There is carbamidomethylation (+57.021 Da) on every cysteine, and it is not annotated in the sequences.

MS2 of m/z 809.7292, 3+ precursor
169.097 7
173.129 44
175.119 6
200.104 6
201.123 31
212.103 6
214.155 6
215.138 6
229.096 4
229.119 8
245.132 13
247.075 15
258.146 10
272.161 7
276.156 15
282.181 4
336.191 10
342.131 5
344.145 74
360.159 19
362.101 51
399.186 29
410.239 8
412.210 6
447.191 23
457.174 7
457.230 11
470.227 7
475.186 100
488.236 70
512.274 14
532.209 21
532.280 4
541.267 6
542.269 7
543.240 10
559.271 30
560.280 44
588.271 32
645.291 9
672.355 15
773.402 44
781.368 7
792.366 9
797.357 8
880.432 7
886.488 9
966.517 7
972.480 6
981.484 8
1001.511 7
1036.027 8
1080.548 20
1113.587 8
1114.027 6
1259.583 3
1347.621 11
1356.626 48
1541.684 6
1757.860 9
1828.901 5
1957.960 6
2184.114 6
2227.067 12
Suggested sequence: SLAQEIMHAVGDSSDITLAPDEK
Est. probability: 0.99
PTMs: none | Formula: C102H167N27O39S | Theoretical neutral mass: 2426.1635 Da | Precursor mass error: +0.9 ppm | Explained intensity: 39% | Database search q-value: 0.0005 | Protein: TIR domain-containing protein (NEMVEDRAFT_v1g243976, A7SAI7) | Location: 127-149 | Precursor neutral mass: 2426.166 Da | Order taken from the database: S1-L2, Q4-A9, G11-S14, P20-D21, E22-K23
Labelled peaks:
ion	m/z
a2	173.129
b2	201.123
y2-H2O	258.146
b3	272.161
y2	276.156
internal LAP	282.181
internal PDE	342.131
y4-H2O	470.227
y4	488.236
y5-H2O	541.267
y5	559.271
b11-H2O 2+	560.280
y6	672.355
y7	773.402
y8	886.488
b9	981.484
y9	1001.511
b10	1080.548
y21 2+	1114.027
y13	1347.621
b15	1541.684
y21	2227.067

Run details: The analysed material came from Nematostella vectensis. Enzymatic digestion was performed using trypsin. The mass spectrometer was Q Exactive. Fragment peaks have been charge-reduced to 1+ wherever their charge could be determined.